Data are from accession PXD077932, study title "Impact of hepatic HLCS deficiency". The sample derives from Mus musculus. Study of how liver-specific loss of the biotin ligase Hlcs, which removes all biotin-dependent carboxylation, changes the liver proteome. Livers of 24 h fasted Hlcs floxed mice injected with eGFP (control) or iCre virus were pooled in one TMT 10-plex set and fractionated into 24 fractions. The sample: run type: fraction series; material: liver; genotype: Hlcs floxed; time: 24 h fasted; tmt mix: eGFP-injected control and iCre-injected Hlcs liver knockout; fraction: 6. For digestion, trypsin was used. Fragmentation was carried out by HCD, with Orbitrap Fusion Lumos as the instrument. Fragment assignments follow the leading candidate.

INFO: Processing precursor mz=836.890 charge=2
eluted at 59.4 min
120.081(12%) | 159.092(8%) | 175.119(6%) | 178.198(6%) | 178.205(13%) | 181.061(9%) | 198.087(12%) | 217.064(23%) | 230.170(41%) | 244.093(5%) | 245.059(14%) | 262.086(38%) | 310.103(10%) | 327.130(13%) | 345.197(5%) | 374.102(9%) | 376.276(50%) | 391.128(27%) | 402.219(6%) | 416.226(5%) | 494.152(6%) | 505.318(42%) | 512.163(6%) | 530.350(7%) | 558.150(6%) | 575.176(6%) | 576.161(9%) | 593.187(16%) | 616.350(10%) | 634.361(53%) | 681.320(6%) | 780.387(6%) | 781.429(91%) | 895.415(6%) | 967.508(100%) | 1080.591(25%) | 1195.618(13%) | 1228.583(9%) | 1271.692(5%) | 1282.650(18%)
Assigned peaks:
  120.08 immonium F
  159.09 immonium W
  198.09 b2-CH4SO
  230.17 intact tag
  244.09 internal NE
  245.06 b2-NH3
  262.09 b2
  327.13 b3-CH4SO
  374.10 b3-NH3
  376.28 y1
  391.13 b3
  505.32 y2
  575.18 b5-H2O
  576.16 b5-NH3
  593.19 b5
  616.35 y3-H2O
  634.36 y3
  781.43 y4
  967.51 y5
  1080.59 y6
  1195.62 y7
  1282.65 y8
Call: M[Oxidation]NESDIWFEEK[TMT6plex]
Match confidence: 0.99
Molecular formula: C71[13C]4H110N15[15N]O25S; Calculated mass: 1671.7653 Da; Matched intensity: 81%; Bond coverage: 9 of 10; Source protein: Sorting nexin-1 (Snx1, Q9WV80); Residues: 302-312; Organism: Mus musculus; Residues whose order the peaks leave open: M1-N2